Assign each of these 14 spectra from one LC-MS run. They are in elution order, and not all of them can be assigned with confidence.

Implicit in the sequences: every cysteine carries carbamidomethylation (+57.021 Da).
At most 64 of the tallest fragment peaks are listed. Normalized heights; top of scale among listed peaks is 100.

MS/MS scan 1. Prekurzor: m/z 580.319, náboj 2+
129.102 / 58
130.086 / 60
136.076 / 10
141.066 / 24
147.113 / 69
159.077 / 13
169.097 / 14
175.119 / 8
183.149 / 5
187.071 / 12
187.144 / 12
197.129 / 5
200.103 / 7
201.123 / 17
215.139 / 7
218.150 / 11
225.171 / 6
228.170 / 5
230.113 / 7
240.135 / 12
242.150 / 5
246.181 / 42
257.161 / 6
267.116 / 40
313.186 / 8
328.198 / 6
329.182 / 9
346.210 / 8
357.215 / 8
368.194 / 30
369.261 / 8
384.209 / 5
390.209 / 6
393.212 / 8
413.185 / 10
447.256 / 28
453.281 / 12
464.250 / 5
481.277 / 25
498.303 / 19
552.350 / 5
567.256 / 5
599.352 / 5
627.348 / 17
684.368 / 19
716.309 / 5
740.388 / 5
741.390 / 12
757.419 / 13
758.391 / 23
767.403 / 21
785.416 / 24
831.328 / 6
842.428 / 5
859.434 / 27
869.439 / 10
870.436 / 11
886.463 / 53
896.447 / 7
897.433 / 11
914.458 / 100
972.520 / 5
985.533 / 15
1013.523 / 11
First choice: RLVEEGTEVK
Assignment confidence: 0.99
Calculated mass: 1158.6245 Da
Observed mass: 1158.623 Da
Fragment matches:
914.458: b8
147.113: y1
130.086: y1-NH3
129.102: y1-H2O
886.463: a8
246.181: y2
481.277: b4-NH3
785.416: b7
141.066: internal GT-H2O
767.403: b7-H2O
498.303: b4
684.368: b6
627.348: b5
985.533: a9
159.077: internal GT
757.419: a7
187.071: internal EG
897.433: b8-NH3
1013.523: b9
369.261: b3
393.212: b7++
357.215: y3-H2O
896.447: b8-H2O
599.352: a5
228.170: y2-H2O
384.209: b7-H2O++

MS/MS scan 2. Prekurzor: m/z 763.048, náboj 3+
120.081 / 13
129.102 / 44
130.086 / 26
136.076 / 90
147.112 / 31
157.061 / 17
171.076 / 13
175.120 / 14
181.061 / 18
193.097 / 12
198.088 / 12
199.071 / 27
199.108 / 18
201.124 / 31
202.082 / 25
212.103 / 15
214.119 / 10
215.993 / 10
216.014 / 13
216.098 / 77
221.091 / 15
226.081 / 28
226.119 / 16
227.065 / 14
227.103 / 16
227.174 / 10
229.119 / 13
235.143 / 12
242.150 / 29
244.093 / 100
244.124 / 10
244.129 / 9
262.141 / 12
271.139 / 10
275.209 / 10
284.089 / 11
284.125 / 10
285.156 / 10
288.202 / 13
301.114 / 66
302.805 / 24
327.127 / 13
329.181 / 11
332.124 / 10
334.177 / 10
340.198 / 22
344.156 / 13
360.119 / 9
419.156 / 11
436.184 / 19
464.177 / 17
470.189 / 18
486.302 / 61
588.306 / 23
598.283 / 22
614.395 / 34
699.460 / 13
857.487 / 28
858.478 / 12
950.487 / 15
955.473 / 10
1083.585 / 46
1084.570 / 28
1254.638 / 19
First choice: NEGYLQSQLGNPEGADKPNKK
Assignment confidence: 0.99
Calculated mass: 2286.1240 Da
Observed mass: 2286.122 Da
Fragment matches:
244.093: b2
136.076: immonium Y
216.098: a2
301.114: b3
486.302: y4
1083.585: y10
129.102: y1-H2O
614.395: y5
147.112: y1
242.150: internal LQ
857.487: y8
226.081: b2-H2O
130.086: y1-NH3
340.198: internal KPN
598.283: internal PEGADK
1254.638: y12
436.184: a4
470.189: internal PEGAD
199.108: internal PE-CO
464.177: b4
227.103: internal PE
221.091: internal GY
212.103: internal NP
227.065: b2-NH3
344.156: internal QSQ
193.097: internal GY-CO
235.143: y4-NH3++
284.089: b3-NH3
329.181: internal LQS
275.209: y2
285.156: internal LGN
334.177: internal GYL
284.125: internal PEG
244.129: internal DK

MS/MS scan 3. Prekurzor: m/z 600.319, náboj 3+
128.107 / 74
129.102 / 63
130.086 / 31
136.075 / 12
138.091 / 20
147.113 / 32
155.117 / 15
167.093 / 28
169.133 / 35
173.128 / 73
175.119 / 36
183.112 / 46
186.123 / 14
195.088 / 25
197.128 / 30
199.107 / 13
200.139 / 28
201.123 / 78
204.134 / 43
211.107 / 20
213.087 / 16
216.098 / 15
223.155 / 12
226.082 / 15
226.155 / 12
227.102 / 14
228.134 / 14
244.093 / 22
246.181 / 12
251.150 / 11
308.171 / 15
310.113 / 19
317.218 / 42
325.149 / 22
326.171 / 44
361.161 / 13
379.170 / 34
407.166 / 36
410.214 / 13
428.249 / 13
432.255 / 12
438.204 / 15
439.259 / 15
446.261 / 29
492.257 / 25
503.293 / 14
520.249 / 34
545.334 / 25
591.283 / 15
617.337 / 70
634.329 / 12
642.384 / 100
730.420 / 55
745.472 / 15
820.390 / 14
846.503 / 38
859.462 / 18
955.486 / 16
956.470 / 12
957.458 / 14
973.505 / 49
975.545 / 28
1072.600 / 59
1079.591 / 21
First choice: VTPDGHLAATGHPVELGK
Assignment confidence: 0.90
Calculated mass: 1797.9373 Da
Observed mass: 1797.935 Da
Fragment matches:
642.384: y6
201.123: b2
173.128: a2
129.102: y1-H2O
183.112: b2-H2O
326.171: internal PVE
204.134: y2
317.218: y3
407.166: internal PDGH
520.249: internal PDGHL
147.113: y1
130.086: y1-NH3
446.261: y4
545.334: y5
1079.591: y11
310.113: internal DGH
308.171: internal GHL
186.123: y2-H2O
428.249: y4-H2O
Likely also present: EVNEINTNLR [z=2] - y1 175.119, y4 503.293, y5 617.337, y6 730.420, y7 859.462, y8 973.505

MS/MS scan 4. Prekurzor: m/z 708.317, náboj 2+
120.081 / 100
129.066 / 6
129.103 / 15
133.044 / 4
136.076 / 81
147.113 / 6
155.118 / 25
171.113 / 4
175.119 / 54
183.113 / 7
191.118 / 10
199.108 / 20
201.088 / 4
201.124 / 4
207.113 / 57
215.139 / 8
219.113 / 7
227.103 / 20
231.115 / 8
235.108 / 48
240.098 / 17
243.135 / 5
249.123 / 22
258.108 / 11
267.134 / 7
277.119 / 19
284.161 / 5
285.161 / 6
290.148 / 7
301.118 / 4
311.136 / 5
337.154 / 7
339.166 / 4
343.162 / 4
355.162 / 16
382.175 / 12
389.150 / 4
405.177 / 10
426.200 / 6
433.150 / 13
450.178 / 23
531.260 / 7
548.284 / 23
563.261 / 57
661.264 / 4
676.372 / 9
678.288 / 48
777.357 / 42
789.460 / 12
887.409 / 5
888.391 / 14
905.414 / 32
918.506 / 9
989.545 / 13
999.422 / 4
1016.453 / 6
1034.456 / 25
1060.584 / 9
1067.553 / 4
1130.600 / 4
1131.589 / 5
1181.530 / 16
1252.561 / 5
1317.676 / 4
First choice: YAFEQVDICDR
Assignment confidence: 0.99
Calculated mass: 1414.6187 Da
Observed mass: 1414.619 Da
Fragment matches:
120.081: immonium F
136.076: immonium Y
207.113: a2
563.261: y4
175.119: y1
235.108: b2
678.288: y5
777.357: y6
905.414: y7
1034.456: y8
450.178: y3
249.123: internal FE-CO
277.119: internal FE
240.098: internal EQ-H2O
1181.530: y9
888.391: y7-NH3
433.150: y3-NH3
382.175: b3
258.108: internal EQ
191.118: internal AF-CO
405.177: internal FEQ
290.148: y2
219.113: internal AF
1016.453: y8-H2O
1252.561: y10
887.409: y7-H2O
343.162: internal QVD
661.264: y5-NH3
133.044: immonium C(cam)
389.150: internal DIC

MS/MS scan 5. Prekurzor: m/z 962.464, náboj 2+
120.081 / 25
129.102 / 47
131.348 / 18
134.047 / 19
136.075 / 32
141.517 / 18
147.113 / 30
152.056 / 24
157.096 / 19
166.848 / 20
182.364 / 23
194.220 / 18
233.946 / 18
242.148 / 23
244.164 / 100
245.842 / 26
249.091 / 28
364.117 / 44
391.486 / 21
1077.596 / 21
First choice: TM[+15.9949]DIGGDKDLPYMNLPK
Assignment confidence: 0.90
Calculated mass: 1922.9118 Da
Observed mass: 1922.913 Da
Fragment matches:
244.164: y2
129.102: y1-H2O
364.117: b3
136.075: immonium Y
147.113: y1
249.091: b2

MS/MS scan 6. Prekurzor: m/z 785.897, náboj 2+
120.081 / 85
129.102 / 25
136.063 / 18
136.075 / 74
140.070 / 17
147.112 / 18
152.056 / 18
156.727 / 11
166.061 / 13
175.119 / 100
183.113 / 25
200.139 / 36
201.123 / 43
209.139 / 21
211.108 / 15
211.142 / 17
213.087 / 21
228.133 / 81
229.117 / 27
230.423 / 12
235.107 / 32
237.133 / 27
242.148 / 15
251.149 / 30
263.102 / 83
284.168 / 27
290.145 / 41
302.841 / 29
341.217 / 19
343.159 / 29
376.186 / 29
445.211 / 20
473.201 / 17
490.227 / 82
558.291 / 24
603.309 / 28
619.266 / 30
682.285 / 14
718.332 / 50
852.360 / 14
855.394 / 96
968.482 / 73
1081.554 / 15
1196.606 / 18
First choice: FDLNIIHVEAEDR
Assignment confidence: 0.99
Calculated mass: 1569.7787 Da
Observed mass: 1569.779 Da
Fragment matches:
175.119: y1
855.394: y7
120.081: immonium F
263.102: b2
490.227: b4
228.133: internal LN
968.482: y8
718.332: y6
201.123: internal DL-CO
290.145: y2
200.139: internal LN-CO
235.107: a2
619.266: y5
251.149: internal IH
376.186: b3
343.159: internal DLN
603.309: b5
229.117: internal DL
237.133: internal HV
209.139: internal HV-CO
341.217: internal LNI
473.201: b4-NH3
1081.554: b9

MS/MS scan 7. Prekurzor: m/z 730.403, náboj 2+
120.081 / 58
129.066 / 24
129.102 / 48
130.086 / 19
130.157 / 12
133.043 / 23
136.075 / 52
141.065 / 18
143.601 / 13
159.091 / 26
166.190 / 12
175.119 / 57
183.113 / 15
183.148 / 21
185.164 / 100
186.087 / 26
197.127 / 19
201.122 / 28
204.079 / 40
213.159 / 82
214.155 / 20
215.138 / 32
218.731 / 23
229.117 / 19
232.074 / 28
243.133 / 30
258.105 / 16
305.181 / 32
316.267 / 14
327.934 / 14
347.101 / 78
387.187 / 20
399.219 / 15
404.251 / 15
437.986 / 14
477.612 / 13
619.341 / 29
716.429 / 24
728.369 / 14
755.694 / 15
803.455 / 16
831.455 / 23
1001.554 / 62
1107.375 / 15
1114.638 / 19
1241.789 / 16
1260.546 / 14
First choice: VLELDSALSQVTGK
Assignment confidence: 0.90
Calculated mass: 1458.7930 Da
Observed mass: 1458.791 Da
Fragment matches:
185.164: a2
213.159: b2
129.102: y1-H2O
305.181: y3
619.341: y6
387.187: internal LDSA
130.086: y1-NH3
803.455: y8
404.251: y4
728.369: b7
Likely also present: CADLGLDTVLVER [z=2] - y1 175.119, b2 232.074, b3 347.101, y6 716.429, y7 831.455, y9 1001.554, y10 1114.638

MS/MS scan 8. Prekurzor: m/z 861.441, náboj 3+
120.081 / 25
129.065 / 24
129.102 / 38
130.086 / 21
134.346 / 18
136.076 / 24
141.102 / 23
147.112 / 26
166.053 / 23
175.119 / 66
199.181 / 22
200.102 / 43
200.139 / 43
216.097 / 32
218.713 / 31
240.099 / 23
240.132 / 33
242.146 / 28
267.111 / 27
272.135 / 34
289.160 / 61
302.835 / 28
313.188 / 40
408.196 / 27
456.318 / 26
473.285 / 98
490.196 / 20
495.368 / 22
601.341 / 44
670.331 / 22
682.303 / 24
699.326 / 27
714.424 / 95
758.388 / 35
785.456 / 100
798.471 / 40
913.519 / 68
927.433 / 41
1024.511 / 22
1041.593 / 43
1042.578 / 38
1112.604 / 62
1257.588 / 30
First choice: VNHGYQIDNTSQLAQQALQAINR
Assignment confidence: 0.99
Calculated mass: 2581.2997 Da
Observed mass: 2581.301 Da
Fragment matches:
785.456: y7
473.285: y4
714.424: y6
913.519: y8
175.119: y1
1112.604: y10
289.160: y2
601.341: y5
200.102: internal AQ
1041.593: y9
927.433: b8
313.188: internal QLA
272.135: y2-NH3
216.097: internal NT
408.196: b4
699.326: b6
136.076: immonium Y
682.303: b6-NH3

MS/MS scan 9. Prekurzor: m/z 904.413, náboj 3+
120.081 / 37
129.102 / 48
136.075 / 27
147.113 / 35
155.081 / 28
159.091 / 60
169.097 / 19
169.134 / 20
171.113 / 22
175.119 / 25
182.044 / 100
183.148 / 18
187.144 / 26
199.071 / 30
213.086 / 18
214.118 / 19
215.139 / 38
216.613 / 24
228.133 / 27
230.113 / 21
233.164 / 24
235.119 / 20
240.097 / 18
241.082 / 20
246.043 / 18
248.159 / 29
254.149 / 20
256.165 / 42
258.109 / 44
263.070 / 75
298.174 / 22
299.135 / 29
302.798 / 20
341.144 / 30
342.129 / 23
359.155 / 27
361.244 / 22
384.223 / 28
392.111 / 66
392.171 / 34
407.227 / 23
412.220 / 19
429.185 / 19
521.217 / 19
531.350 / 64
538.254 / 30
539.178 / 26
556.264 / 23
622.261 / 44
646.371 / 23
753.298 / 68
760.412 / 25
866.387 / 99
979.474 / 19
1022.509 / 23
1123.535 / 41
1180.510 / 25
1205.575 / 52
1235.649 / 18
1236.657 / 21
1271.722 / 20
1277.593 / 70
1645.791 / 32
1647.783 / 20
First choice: DM[+15.9949]EFVQYHPTGLPGSGILMTEGCR
Assignment confidence: 0.99
Calculated mass: 2710.2189 Da
Observed mass: 2710.217 Da
Fragment matches:
866.387: y7
263.070: b2
1277.593: y12
753.298: y6
392.111: b3
622.261: y5
1123.535: y10
120.081: immonium F
392.171: y3
1645.791: y16
199.071: b2-CH4SO
299.135: internal PGSG
136.075: immonium Y
539.178: b4
175.119: y1
521.217: y4
429.185: internal QYH
979.474: y8
412.220: internal PGSGI

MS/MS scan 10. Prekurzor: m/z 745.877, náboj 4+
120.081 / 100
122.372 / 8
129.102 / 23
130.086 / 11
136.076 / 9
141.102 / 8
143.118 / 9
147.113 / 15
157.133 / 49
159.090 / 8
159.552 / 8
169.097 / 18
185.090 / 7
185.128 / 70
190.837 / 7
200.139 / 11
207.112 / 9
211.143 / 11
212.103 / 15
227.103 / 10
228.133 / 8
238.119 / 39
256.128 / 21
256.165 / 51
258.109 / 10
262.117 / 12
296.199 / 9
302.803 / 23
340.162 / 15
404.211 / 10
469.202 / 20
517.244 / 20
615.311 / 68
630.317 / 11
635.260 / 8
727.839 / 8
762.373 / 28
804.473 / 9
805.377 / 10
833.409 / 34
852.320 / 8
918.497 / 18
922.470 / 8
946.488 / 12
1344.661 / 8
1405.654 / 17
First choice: LAAIEGEWHTEPAPASFNLIAFPNQEK
Assignment confidence: 0.90
Calculated mass: 2979.4767 Da
Observed mass: 2979.479 Da
Fragment matches:
120.081: immonium F
185.128: b2
615.311: y5
256.165: b3
157.133: a2
238.119: internal PAS-H2O
833.409: y7
762.373: y6
129.102: y1-H2O
256.128: internal PAS
469.202: internal PNQE
169.097: internal PA
1405.654: b13
212.103: internal PN
147.113: y1
340.162: internal PNQ
262.117: internal FN
946.488: y8
130.086: y1-NH3
630.317: internal PASFNL
200.139: internal NL-CO
227.103: internal EP
404.211: y3
258.109: internal QE
228.133: internal NL
159.090: immonium W
141.102: internal PA-CO
1344.661: b25-NH3++

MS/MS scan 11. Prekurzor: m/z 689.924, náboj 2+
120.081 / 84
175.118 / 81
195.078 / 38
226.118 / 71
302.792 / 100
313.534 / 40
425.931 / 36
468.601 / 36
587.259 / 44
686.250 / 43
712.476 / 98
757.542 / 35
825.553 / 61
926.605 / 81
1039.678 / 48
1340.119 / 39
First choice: NPGALTLPTLLLR
Assignment confidence: 0.90
Calculated mass: 1377.8344 Da
Observed mass: 1377.833 Da
Fragment matches:
712.476: y6
175.118: y1
926.605: y8
226.118: internal PGA
825.553: y7
1039.678: y9
195.078: b2-NH3

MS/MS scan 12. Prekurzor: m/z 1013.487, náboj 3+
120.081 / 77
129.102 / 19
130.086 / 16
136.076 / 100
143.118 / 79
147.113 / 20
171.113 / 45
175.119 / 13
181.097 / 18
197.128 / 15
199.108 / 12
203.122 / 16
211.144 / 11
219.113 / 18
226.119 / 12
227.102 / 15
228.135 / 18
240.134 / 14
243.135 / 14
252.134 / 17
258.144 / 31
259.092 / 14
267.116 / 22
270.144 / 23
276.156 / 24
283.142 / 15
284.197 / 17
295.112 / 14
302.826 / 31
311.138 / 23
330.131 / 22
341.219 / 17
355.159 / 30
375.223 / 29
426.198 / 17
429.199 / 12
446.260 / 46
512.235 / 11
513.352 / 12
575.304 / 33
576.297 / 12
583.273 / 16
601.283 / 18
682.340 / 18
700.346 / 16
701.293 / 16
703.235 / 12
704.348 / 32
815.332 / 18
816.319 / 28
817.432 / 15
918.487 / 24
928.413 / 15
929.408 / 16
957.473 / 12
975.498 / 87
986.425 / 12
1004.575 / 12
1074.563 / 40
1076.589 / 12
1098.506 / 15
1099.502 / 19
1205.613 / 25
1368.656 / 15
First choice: GILNGDYDHLPEQAFYMVGTIEEAVEK
Assignment confidence: 0.99
Calculated mass: 3037.4379 Da
Observed mass: 3037.439 Da
Fragment matches:
136.076: immonium Y
975.498: y9
143.118: a2
120.081: immonium F
446.260: y4
171.113: b2
1074.563: y10
575.304: y5
704.348: y6
258.144: y2-H2O
355.159: internal PEQ
375.223: y3
1205.613: y11
276.156: y2
918.487: y8
311.138: internal FY
267.116: internal YM-CO
330.131: internal EEA
147.113: y1
129.102: y1-H2O
1099.502: b10 iso1
219.113: internal AF
228.135: internal LN
341.219: internal ILN
284.197: b3
426.198: internal PEQA
130.086: y1-NH3
1098.506: b10
1368.656: y12
227.102: internal PE
283.142: internal FY-CO
817.432: y7
295.112: internal YM
243.135: internal IE
259.092: internal EE
429.199: internal EEAV
199.108: internal PE-CO
211.144: internal LP

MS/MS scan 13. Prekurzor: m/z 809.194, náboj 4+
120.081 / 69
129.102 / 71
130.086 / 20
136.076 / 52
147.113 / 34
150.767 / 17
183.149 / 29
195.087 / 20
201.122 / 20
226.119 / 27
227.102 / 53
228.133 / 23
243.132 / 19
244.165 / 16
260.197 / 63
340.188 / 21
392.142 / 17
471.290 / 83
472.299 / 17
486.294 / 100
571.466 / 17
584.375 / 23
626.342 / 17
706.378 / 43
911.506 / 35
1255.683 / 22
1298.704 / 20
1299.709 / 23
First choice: ETGANLHLIHVLPISSAIINAYSLGYPEIK
Assignment confidence: 0.60
Observed mass: 3232.747 Da
Fragment matches:
486.294: y4
129.102: y1-H2O
260.197: y2
136.076: immonium Y
706.378: y6
147.113: y1
1299.709: b12 iso1
1255.683: b24-H2O++
340.188: internal PEI
130.086: y1-NH3
1298.704: b12

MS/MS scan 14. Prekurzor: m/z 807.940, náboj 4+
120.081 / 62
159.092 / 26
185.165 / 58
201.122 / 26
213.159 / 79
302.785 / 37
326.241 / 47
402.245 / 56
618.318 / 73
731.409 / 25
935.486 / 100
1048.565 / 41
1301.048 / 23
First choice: VILVATDLTPSETAQLSLDNVLGFITDLGGR
Assignment confidence: 0.60
Observed mass: 3227.731 Da
Fragment matches:
935.486: y9
213.159: b2
618.318: y6
120.081: immonium F
185.165: a2
402.245: y4
326.241: b3
1048.565: y10
201.122: internal LS
731.409: y7

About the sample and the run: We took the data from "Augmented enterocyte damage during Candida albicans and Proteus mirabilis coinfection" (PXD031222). Species in the dataset: Candida albicans and Proteus mirabilis HI4320. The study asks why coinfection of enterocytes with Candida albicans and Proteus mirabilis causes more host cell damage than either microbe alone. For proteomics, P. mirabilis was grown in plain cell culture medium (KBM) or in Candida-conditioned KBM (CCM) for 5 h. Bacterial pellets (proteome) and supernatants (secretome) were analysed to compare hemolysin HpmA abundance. Recorded for this sample: strain: HI4320; medium: KBM cell culture medium; treatment: none (unconditioned medium); time: 5 h. Proteolytic enzyme: trypsin. Mass spectrometer: Q Exactive HF.